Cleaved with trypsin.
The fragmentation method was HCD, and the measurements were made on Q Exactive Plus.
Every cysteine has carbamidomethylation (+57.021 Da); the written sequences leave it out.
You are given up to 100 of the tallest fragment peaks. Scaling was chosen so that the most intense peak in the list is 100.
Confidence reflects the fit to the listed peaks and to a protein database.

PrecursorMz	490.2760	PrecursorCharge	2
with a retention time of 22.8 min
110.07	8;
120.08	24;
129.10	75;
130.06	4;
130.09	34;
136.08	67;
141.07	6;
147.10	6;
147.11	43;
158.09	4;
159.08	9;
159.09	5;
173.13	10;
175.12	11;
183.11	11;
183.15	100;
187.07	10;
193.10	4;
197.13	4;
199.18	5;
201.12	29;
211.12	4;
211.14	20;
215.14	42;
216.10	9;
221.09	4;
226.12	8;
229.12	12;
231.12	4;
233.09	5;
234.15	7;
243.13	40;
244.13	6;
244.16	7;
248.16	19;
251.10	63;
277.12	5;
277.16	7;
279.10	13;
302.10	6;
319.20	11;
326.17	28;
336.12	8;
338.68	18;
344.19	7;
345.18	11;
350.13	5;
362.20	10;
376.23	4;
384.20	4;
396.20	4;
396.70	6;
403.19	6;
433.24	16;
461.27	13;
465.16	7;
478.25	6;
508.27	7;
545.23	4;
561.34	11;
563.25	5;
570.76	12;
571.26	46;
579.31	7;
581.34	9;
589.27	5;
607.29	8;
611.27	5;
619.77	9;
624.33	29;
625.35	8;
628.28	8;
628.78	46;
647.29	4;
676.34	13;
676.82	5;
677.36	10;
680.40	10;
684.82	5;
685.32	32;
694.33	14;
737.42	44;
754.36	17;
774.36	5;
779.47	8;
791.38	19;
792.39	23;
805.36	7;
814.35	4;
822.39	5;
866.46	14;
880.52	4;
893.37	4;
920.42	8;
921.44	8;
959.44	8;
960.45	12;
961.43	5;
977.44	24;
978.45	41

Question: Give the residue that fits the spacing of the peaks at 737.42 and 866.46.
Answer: Gap: 129.04 | Match: glutamate (E) | Residue mass: 129.04

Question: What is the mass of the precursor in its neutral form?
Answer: 978.537 Da, i.e. (m/z − 1.00728) × 2.

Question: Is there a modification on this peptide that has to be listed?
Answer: None.

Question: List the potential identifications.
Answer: LEIYVQSK
Est. probability: 0.99

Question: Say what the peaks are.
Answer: y_1-H2O = 129.10, y_1-NH3 = 130.09, Imm-Y = 136.08, y_1 = 147.11, a_2 = 215.14, y_2 = 234.15, b_2 = 243.13, y_3-H2O = 344.19, y_3-NH3 = 345.18, y_3 = 362.20, y_4 = 461.27, y_5 = 624.33, y_6 = 737.42, y_7 = 866.46

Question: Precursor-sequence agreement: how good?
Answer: We calculate m/z 490.2766, so the error is -1.2 ppm.

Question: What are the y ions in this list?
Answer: y1, y2, y3, y4, y5, y6 and y7.

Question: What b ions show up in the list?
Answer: b2.